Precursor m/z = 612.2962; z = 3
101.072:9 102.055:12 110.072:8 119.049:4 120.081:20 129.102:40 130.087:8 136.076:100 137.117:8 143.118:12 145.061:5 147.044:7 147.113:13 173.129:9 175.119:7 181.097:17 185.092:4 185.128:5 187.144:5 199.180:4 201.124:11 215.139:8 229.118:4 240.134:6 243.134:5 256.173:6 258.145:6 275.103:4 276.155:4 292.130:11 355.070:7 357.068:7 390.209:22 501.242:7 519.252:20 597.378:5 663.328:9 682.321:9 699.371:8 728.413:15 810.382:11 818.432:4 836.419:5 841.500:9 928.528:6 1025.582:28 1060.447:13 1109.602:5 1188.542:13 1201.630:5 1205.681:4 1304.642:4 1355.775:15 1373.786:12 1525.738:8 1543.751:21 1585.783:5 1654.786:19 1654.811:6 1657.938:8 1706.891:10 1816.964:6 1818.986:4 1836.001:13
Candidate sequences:
  YQEILKDLDDYYEK: 90%
Elemental formula: C84H123N17O29
Intensity explained: 40%
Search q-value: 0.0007
From protein: Inhibitor of growth protein (ING1, A0A1D5PZI6)
Location: 46-59
Species: Gallus gallus
Peak annotations: y1 = 147.113, y2 = 276.155, y8 = 1060.447, y9 = 1188.542, y12 = 1543.751, b2 = 292.130, y1-H2O = 129.102, y1-NH3 = 130.087, y2-H2O = 258.145, y12-H2O = 1525.738, y13-NH3 = 1654.786, b2-NH3 = 275.103, immonium Q = 101.072, immonium E = 102.055, immonium Y = 136.076

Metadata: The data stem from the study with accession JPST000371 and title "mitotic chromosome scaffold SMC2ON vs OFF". The sample was obtained from Gallus gallus. The sample: material: mitotic chromosome scaffold; silac mix: SMC2 on versus SMC2 off. The protease used was trypsin. Note that the instrument was LTQ Orbitrap Velos.